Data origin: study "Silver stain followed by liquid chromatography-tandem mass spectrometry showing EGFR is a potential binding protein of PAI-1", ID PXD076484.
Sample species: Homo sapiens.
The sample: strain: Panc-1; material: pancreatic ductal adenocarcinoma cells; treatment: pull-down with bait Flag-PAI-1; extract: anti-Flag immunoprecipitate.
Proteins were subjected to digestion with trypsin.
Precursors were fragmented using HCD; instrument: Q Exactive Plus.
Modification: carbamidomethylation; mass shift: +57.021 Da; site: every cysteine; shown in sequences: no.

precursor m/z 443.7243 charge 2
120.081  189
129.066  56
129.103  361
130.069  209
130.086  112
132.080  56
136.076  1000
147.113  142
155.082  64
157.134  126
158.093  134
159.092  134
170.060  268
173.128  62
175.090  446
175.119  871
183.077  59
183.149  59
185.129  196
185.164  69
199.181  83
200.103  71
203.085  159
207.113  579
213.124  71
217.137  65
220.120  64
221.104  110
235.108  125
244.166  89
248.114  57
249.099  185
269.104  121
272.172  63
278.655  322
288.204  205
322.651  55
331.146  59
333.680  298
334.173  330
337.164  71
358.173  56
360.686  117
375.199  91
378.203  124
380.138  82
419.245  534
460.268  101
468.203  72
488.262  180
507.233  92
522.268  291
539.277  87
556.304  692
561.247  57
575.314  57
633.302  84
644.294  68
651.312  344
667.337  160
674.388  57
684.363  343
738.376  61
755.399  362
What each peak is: 175.119 [y1 +R] | 419.245 [y3 +IM] | 755.399 [y6 +HQA] | 378.203 [y6++] | 269.104 [b2 +MH] | 468.203 [b4 +QA] | 158.093 [y1-NH3] | 738.376 [y6-NH3] | 380.138 [b3-NH3]
Top hit: MHQAIMR (high, 95%)
Chemical formula: C36H63N13O9S2
Monoisotopic mass: 885.4313 Da
Precursor mass error: +3.1 ppm
Matched intensity: 20%
Backbone bonds with an ion: 4 of 6
Protein match: DNA-binding protein SMUBP-2 (IGHMBP2, P38935)
Precursor neutral mass: 885.434 Da
Residues the ladder does not order: Q3-A4, I5-M6